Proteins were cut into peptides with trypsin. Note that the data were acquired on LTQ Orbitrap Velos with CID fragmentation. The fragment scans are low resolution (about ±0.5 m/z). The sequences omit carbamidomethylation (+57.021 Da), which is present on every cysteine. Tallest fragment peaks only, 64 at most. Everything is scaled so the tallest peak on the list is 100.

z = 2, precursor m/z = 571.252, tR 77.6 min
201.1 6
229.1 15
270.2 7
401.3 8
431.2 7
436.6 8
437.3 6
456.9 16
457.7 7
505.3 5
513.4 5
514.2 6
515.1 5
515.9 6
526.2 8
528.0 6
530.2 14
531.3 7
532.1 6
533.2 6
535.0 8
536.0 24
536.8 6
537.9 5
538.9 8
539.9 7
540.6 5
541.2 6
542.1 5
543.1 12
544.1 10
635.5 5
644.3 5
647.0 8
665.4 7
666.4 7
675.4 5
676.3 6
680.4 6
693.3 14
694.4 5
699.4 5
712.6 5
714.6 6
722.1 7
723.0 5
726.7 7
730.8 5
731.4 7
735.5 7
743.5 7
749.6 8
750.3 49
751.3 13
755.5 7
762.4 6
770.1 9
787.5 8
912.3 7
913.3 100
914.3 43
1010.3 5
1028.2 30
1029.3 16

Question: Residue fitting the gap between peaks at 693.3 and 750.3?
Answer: The distance between the peaks is 57.0, which fits the residue mass of glycine (G), 57.0.

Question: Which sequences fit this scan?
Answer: IDYGEYMDK(+8)
Reliability: high, 98%

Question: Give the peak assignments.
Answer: 201.1 a2, 229.1 b2, 270.2 y2, 401.3 y3, 431.2 b4-H2O, 676.3 y5-NH3, 693.3 y5, 694.4 y5+i, 750.3 y6, 751.3 y6+i, 913.3 y7, 914.3 y7+i, 1028.2 y8, 1029.3 y8+i

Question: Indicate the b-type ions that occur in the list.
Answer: b2.